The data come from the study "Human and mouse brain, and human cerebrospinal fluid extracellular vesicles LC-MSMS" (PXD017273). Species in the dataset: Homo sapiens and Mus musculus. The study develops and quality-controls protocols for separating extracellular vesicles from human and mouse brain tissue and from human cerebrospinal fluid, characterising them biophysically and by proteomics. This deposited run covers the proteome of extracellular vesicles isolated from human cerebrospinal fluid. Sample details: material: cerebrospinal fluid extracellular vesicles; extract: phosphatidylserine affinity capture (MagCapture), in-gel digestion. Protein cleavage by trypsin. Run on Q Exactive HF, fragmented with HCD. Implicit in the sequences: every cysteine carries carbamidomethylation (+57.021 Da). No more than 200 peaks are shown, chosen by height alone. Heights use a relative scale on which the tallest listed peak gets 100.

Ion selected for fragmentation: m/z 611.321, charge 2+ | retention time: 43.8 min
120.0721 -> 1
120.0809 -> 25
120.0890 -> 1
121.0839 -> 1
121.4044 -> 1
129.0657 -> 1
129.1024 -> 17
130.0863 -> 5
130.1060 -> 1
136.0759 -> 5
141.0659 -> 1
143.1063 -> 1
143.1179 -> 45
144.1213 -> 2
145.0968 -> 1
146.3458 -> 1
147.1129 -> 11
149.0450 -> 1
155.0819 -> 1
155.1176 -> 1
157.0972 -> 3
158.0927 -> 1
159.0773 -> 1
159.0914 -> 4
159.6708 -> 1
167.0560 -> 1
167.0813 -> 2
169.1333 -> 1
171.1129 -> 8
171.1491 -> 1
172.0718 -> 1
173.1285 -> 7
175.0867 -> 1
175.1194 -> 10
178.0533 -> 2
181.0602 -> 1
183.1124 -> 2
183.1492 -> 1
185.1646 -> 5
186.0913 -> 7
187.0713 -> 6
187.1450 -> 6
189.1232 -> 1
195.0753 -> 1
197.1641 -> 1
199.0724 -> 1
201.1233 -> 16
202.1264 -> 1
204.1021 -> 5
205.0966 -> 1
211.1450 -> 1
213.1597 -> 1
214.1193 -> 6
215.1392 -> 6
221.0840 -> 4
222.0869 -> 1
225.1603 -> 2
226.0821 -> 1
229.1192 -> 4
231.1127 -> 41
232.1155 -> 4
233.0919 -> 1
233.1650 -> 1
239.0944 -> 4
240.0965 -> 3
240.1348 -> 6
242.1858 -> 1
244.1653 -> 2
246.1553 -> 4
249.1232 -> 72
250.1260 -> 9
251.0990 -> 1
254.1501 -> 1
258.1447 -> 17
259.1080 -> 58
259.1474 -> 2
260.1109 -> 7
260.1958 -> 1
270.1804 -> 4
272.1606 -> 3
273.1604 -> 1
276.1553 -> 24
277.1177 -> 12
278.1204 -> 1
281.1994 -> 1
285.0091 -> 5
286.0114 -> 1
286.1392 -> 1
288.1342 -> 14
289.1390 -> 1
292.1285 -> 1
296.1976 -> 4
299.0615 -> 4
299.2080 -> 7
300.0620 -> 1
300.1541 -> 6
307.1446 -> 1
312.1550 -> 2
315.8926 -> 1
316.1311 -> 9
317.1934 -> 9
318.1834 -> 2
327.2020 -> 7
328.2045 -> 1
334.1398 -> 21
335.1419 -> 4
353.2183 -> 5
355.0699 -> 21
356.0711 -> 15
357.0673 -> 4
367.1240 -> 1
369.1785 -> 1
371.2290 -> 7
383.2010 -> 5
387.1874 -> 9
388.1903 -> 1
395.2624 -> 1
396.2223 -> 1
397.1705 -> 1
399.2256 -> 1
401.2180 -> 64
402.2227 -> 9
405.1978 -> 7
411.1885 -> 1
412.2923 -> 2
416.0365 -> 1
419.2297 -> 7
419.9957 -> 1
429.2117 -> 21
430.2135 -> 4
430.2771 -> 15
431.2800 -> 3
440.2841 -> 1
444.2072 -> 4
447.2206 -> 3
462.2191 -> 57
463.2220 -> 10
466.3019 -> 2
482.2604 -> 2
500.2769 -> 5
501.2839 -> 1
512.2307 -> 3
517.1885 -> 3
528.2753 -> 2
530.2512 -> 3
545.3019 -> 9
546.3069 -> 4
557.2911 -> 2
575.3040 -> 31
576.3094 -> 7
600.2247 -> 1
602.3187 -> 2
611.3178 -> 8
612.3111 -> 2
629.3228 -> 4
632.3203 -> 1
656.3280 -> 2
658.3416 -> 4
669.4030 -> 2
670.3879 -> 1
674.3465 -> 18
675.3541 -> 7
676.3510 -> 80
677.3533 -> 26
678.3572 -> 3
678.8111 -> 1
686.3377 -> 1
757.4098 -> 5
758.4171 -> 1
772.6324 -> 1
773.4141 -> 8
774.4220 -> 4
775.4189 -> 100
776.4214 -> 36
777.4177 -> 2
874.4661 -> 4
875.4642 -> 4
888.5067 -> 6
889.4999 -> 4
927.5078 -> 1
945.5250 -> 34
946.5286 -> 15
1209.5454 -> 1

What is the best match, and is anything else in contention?
1) Q[+0.9840]FGIVTIGEEK [99%]

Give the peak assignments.
147.1129 [y1] | 276.1553 [y2] | 405.1978 [y3] | 462.2191 [y4] | 575.3040 [y5] | 676.3510 [y6] | 775.4189 [y7] | 888.5067 [y8] | 945.5250 [y9] | 277.1177 [b2] | 334.1398 [b3] | 447.2206 [b4] | 129.1024 [y1-H2O] | 130.0863 [y1-NH3] | 258.1447 [y2-H2O] | 387.1874 [y3-H2O] | 444.2072 [y4-H2O] | 557.2911 [y5-H2O] | 658.3416 [y6-H2O] | 757.4098 [y7-H2O] | 927.5078 [y9-H2O] | 259.1080 [b2-H2O] | 316.1311 [b3-H2O] | 429.2117 [b4-H2O] | 629.3228 [b6-H2O] | 249.1232 [a2] | 419.2297 [a4] | 602.3187 [precursor-H2O^2+] | 611.3178 [precursor^2+] | 143.1179 [internal GI-CO] | 159.0773 [internal GE-CO] | 171.1129 [internal GI] | 173.1285 [internal VT-CO] | 183.1124 [internal VT-H2O] | 185.1646 [internal IV-CO] | 187.0713 [internal GE] | 187.1450 [internal TI-CO] | 201.1233 [internal VT] | 205.0966 [internal FG] | 213.1597 [internal IV] | 215.1392 [internal TI] | 254.1501 [internal TIG-H2O] | 270.1804 [internal GIV] | 272.1606 [internal TIG] | 300.1541 [internal IGE] | 318.1834 [internal FGI] | 371.2290 [internal GIVT] | 120.0809 [immonium F] | 121.0839 [immonium F isotope] | 130.1060 [y1-H2O isotope] | 144.1213 [internal GI-CO isotope] | 202.1264 [internal VT isotope] | 250.1260 [a2 isotope] | 259.1474 [y2-H2O isotope] | 260.1109 [b2-H2O isotope] | 278.1204 [b2 isotope] | 335.1419 [b3 isotope] | 388.1903 [y3-H2O isotope] | 430.2135 [b4-H2O isotope] | 463.2220 [y4 isotope] | 576.3094 [y5 isotope] | 677.3533 [y6 isotope] | 678.3572 [y6 2nd isotope] | 758.4171 [y7-H2O isotope] | 776.4214 [y7 isotope] | 777.4177 [y7 2nd isotope] | 946.5286 [y9 isotope]